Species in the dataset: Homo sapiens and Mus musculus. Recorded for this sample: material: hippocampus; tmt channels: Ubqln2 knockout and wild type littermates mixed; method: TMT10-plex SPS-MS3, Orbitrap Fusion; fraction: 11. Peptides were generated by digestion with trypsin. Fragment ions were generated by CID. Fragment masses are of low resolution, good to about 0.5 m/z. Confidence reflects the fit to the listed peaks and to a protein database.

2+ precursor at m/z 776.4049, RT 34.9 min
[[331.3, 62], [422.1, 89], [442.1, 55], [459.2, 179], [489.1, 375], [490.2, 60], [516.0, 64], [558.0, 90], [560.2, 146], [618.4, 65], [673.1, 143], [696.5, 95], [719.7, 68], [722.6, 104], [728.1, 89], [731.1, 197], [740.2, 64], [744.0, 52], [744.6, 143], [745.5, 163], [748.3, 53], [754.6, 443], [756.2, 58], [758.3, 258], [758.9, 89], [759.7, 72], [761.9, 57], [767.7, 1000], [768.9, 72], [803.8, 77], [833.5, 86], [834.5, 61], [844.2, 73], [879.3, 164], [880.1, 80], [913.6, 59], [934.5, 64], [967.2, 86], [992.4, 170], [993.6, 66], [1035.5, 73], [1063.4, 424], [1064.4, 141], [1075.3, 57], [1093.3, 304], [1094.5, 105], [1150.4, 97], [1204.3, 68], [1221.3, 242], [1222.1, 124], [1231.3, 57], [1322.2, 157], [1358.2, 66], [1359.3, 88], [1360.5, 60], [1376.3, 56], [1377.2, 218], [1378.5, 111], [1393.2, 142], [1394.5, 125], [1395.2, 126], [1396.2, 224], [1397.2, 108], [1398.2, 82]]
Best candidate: [TMT6plex]-TQTLC[Carbamidomethyl]TESVQR, probability 99%
Error: +1.7 ppm | Cleavages seen: 8 of 10 | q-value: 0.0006 | Neutral mass: 1550.795 Da
Interpreted peaks:
b(1): 331.3
b(2)-NH3: 442.1
b(2): 459.2
y(4): 489.1
y(4) isotope: 490.2
b(3): 560.2
b(4): 673.1
precursor-H2O(2+): 767.7
b(5): 833.5
y(7): 879.3
b(6): 934.5
y(8): 992.4
a(7): 1035.5
b(7): 1063.4
b(7) isotope: 1064.4
y(9)-H2O: 1075.3
y(9): 1093.3
y(9) isotope: 1094.5
b(8): 1150.4
y(10)-NH3: 1204.3
y(10): 1221.3
y(10) isotope: 1222.1